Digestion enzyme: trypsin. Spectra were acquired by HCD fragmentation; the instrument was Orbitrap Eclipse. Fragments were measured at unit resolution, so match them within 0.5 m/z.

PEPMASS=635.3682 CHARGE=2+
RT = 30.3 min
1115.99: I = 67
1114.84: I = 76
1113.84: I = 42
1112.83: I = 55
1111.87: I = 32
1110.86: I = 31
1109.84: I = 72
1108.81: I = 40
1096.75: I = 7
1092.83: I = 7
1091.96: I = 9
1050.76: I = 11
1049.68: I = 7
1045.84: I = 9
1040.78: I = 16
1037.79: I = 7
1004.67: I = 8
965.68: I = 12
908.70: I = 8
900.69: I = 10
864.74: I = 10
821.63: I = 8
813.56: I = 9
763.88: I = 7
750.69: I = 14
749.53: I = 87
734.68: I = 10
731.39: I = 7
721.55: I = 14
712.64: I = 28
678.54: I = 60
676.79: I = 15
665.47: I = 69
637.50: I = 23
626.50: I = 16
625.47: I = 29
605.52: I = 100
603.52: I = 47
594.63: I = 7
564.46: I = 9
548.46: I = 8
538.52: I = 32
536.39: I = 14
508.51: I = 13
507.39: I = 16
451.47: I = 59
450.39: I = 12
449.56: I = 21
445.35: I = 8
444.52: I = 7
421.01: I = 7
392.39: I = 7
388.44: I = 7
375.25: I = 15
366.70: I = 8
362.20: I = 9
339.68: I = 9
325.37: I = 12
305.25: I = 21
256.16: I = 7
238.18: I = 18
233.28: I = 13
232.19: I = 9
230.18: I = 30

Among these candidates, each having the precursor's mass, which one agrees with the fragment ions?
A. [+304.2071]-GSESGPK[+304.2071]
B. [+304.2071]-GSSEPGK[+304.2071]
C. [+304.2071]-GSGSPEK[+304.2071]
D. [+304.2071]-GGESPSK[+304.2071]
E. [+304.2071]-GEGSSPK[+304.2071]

[+304.2071]-GSSEPGK[+304.2071], choice B. The number of matched b and y ions is 8 for A, 10 for B, 5 for C, 5 for D and 4 for E.

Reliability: 0.99
Ions assigned: {"362.20": "b(1)", "449.56": "b(2)", "451.47": "y(1)", "536.39": "b(3)", "605.52": "y(3)", "637.50": "a(4)", "665.47": "b(4)", "734.68": "y(4)", "821.63": "y(5)", "908.70": "y(6)"}